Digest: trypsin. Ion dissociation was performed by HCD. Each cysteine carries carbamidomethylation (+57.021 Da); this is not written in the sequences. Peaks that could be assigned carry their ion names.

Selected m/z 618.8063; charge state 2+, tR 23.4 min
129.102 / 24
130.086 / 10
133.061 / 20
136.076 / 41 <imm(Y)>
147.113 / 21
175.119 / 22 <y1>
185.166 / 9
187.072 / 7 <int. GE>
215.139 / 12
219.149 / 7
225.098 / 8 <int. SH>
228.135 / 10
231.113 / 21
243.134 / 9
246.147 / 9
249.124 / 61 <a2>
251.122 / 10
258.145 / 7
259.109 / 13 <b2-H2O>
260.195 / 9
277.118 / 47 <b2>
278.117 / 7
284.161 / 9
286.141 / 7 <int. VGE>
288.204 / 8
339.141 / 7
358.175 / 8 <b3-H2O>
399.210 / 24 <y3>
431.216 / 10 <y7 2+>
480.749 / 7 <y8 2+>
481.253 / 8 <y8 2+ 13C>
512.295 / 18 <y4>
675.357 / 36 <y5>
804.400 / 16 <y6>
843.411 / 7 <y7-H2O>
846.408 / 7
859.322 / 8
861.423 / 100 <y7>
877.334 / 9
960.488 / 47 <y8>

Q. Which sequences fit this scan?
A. EFVGEYISHR
Conf.: firm, 99%

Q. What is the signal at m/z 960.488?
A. The signal at m/z 960.488 corresponds to y8, namely the last 8 residues (VGEYISHR), charge 1+.

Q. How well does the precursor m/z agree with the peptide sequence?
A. With a calculated m/z of 618.8040, the error comes to +3.7 ppm.